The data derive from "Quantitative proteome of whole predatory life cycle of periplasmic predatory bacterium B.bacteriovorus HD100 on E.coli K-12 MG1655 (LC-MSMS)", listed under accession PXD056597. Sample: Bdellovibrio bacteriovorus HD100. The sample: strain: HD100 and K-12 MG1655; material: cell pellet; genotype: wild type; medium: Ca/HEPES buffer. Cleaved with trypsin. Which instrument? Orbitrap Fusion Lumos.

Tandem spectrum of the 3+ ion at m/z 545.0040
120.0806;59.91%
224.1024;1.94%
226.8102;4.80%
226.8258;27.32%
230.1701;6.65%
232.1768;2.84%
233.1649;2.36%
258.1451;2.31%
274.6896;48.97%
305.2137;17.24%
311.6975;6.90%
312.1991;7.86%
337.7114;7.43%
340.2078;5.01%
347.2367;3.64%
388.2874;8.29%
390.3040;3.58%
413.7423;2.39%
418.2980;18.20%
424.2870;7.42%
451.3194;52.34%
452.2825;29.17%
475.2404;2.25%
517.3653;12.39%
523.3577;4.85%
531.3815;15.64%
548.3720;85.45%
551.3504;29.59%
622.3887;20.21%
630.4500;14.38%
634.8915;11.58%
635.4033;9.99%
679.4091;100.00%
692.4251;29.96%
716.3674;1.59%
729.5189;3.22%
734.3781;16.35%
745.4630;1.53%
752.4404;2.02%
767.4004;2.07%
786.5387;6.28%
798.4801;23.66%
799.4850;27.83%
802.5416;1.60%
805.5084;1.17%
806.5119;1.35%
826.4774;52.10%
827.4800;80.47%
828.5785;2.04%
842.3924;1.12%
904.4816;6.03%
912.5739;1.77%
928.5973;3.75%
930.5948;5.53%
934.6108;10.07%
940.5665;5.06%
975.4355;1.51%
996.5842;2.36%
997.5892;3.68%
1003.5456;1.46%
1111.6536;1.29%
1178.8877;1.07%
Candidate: (+304.21)-IVIVGLGGSSLGTR (confidence 0.90)
Modified residues: a TMTpro tag on the N-terminus; Calculated mass: 1631.9895 Da; Bond coverage: 6 of 13; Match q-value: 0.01; Order not shown by the fragments: G7-R14
What each peak is: 305.2137 is intact tag; 390.3040 is a(1); 418.2980 is b(1); 517.3653 is b(2); 630.4500 is b(3); 716.3674 is y(8)-H2O; 729.5189 is b(4); 734.3781 is y(8); 786.5387 is b(5); 904.4816 is y(10); 1003.5456 is y(11)